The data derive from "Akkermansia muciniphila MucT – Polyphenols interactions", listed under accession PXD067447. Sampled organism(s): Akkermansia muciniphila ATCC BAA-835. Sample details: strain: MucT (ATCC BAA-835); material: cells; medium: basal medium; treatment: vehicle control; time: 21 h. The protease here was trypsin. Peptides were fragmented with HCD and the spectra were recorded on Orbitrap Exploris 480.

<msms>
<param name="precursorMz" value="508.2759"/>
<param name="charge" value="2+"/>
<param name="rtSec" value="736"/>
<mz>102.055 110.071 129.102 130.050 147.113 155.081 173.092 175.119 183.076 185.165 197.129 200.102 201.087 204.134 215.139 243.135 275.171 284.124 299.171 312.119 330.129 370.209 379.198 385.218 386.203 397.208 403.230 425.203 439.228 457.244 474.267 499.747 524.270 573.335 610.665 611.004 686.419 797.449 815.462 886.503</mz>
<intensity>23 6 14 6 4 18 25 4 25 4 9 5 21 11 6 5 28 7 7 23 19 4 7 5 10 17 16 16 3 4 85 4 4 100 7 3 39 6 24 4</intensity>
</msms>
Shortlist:
- EAEIVAQAGK [high, 99%]
Molecular formula: C43H74N12O16
Calculated mass: 1014.5346 Da
Error: +2.6 ppm
Share of listed intensity explained: 85%
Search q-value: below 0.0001
Organism: Akkermansia muciniphila
Observed mass: 1014.537 Da
Residues the ladder does not order: none
Peak identities: a1 102.055 | y1-H2O 129.102 | y1 147.113 | a2 173.092 | b2-H2O 183.076 | internal AQ 200.102 | b2 201.087 | y2 204.134 | internal EI-CO 215.139 | internal EI 243.135 | y3 275.171 | internal VAQ 299.171 | b3-H2O 312.119 | b3 330.129 | internal VAQA 370.209 | y4-H2O 385.218 | y4-NH3 386.203 | y4 403.230 | b4-H2O 425.203 | y5-NH3 457.244 | y5 474.267 | b5-H2O 524.270 | y6 573.335 | y7 686.419 | y8-H2O 797.449 | y8 815.462 | y9 886.503